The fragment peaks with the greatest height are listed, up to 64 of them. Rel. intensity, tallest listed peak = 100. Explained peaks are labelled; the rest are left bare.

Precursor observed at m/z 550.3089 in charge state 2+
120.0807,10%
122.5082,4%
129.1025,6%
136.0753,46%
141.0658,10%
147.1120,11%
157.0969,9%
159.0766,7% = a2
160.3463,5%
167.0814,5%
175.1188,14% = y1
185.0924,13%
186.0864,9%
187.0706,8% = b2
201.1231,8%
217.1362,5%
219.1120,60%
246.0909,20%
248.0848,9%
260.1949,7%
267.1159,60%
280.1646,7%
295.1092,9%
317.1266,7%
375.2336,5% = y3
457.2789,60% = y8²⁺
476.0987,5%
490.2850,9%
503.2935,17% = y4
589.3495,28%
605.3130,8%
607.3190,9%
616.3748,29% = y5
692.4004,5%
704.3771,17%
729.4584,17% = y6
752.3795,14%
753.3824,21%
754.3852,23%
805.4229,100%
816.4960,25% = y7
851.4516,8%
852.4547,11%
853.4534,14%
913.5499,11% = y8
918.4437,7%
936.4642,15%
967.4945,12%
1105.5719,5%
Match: ADPSILQSLR (prob. 99%)
Modified residues: none | Monoisotopic mass: 1098.6033 Da | Matched intensity: 23% | Cleavages seen: 7 of 9 | Protein's organism: Cricetulus griseus | Measured neutral mass: 1098.603 Da | Order not fixed by the main ion series: A1-D2, S8-L9

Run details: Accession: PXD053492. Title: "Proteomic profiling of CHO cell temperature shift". The analysed material came from Cricetulus griseus. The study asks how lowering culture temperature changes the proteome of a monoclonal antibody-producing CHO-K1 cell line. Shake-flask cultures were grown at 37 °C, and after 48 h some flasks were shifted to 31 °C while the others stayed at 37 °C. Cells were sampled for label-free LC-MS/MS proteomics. Experimental condition: strain: CHO-K1 (monoclonal antibody producing); material: cells; medium: SFM-II; treatment: 37 °C (no shift). The protein sample was treated with trypsin for digestion. Spectra were recorded on Orbitrap Eclipse using HCD fragmentation.